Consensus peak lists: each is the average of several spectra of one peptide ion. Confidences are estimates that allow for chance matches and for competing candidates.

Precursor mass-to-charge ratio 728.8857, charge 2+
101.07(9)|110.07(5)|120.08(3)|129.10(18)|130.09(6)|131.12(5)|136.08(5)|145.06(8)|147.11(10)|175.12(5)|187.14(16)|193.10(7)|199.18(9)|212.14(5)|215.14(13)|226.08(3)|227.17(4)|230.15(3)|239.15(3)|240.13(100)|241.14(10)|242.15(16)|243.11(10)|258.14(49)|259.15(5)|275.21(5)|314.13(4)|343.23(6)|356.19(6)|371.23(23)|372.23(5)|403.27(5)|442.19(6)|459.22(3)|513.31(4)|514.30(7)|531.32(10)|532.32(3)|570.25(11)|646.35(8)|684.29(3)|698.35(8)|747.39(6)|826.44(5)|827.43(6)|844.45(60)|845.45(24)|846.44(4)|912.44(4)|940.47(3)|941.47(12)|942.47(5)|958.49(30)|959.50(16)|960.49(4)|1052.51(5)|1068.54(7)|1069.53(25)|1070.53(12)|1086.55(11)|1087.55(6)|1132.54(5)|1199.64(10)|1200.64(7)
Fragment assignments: 147.11 is y(1) +K, 275.21 is y(2) +Q, 403.27 is y(3) +Q, 844.45 is y(7), 1086.55 is y(9) +LE, 1199.64 is y(10) +L, 258.14 is b(2) +QE, 371.23 is b(3) +L, 129.10 is y(1)-18, 514.30 is y(4)-18, 698.35 is y(6)-18, 827.43 is y(7)-17, 1068.54 is y(9)-18, 1069.53 is y(9)-17, 240.13 is b(2)-18, 101.07 is a(1), 230.15 is a(2), 343.23 is a(3), 372.23 is b(3) 13C, 845.45 is y(7) 13C, 1070.53 is y(9)-17 13C, 1087.55 is y(9) 13C, 1200.64 is y(10) 13C
Assignment: QELLEQIAEQQK (very strong)
Molecular formula: C62H105N17O23
Explained intensity: 58%
Bonds covered: 6 of 11
Protein: Centrosome and spindle pole associated protein 1 (Cspp1, B2RX88)
Order not fixed by the main ion series: Q1-E2, L4-E5, Q6-E9

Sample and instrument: Sample origin: Mus musculus. Fragmentation was done with HCD. Expect fragment mass errors of up to 0.5 m/z.